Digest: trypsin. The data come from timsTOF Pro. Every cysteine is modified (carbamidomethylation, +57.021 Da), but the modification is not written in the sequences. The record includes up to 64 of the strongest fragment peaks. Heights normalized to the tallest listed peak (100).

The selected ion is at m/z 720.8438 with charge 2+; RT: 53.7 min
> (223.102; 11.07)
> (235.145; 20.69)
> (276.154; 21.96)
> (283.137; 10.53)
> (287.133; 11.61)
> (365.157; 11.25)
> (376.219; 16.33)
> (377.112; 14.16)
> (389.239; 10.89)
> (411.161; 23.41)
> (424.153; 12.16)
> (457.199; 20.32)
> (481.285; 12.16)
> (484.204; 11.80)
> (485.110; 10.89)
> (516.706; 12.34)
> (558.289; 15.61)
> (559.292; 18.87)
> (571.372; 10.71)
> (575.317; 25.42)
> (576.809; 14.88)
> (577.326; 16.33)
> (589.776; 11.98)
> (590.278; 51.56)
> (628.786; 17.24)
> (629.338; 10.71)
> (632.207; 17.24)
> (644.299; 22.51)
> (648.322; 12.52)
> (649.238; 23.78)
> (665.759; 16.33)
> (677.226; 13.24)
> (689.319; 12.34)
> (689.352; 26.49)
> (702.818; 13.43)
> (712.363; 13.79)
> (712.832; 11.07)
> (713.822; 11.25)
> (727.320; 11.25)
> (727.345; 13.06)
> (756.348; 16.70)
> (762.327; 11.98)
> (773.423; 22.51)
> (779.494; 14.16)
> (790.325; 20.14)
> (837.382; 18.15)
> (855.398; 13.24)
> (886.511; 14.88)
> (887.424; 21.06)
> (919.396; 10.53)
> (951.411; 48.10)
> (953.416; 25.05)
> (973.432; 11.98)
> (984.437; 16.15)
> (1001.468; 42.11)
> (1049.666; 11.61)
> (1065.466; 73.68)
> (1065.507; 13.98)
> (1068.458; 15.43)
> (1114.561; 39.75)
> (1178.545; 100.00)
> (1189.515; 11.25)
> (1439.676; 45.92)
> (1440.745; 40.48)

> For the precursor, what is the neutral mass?
1439.673 Da, calculated as (m/z − 1.00728) × 2.

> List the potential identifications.
YVLNNDM(+15.99)WIEK
Confidence: confident, 99%

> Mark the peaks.
a2 = 235.145, y2 = 276.154, b3 = 376.219, int NDM(+15.99) = 377.112, y3 = 389.239, int LNND = 457.199, y4-NH3 = 558.289, y4 = 575.317, y9(2+) = 589.776, y6 = 837.382, y7-CH4SO = 887.424, y7 = 951.411, y8-CH4SO = 1001.468, y8 = 1065.466, y9 = 1178.545

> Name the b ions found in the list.
b3.

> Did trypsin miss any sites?
None.

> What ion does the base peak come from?
m/z 1178.545 = y9; the last 9 residues (LNNDMWIEK), charge 1+.